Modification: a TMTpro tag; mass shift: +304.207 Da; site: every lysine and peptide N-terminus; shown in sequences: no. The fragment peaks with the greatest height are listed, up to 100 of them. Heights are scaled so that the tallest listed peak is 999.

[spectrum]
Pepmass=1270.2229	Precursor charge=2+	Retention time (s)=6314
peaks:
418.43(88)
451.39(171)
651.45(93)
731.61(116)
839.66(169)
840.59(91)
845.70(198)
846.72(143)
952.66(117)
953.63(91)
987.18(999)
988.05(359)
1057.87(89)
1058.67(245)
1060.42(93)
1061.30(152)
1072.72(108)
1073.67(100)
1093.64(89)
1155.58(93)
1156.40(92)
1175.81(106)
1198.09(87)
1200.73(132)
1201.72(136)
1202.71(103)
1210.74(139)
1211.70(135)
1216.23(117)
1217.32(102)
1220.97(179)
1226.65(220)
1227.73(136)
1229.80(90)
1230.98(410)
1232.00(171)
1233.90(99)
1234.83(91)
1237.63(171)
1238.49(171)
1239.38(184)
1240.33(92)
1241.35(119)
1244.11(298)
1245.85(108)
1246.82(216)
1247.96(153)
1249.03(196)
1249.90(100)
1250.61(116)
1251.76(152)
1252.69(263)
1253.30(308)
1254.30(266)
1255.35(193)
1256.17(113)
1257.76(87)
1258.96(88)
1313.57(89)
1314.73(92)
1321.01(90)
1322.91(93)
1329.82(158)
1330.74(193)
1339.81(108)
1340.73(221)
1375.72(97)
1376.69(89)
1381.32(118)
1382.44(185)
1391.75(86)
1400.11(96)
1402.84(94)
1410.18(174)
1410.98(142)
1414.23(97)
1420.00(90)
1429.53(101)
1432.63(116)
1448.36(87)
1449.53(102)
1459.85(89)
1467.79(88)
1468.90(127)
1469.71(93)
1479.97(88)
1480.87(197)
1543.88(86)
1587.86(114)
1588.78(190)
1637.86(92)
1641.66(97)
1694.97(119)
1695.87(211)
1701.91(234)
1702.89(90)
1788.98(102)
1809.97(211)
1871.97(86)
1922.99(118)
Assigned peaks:
y1	451.39
y3	651.45
y5	839.66
y6	952.66
y8	1210.74
y9	1339.81
y10	1467.79
y12	1637.86
y13	1694.97
b1	418.43
b4	731.61
b5	845.70
b8	1072.72
b9	1200.73
b10	1329.82
b12	1587.86
b15-NH3	1871.97
y5 isotope	840.59
y6 isotope	953.63
Match: LSLLNGGLQEEELSTSLK 90%
Modified residues: only the fixed ones
Chemical formula: C99[13C]14H193N23[15N]4O37
Share of listed intensity explained: 16%
Bond coverage: 11 of 17

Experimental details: The sample analysed here came from Homo sapiens. The sample: strain: HEK293T; material: cultured cells; extract: AHA-labelled newly synthesized proteins, streptavidin enrichment. Enzymatic digestion was performed using trypsin. Instrument = Orbitrap Fusion Lumos; fragmentation = CID. MS2 resolution: low (0.5 m/z tolerance).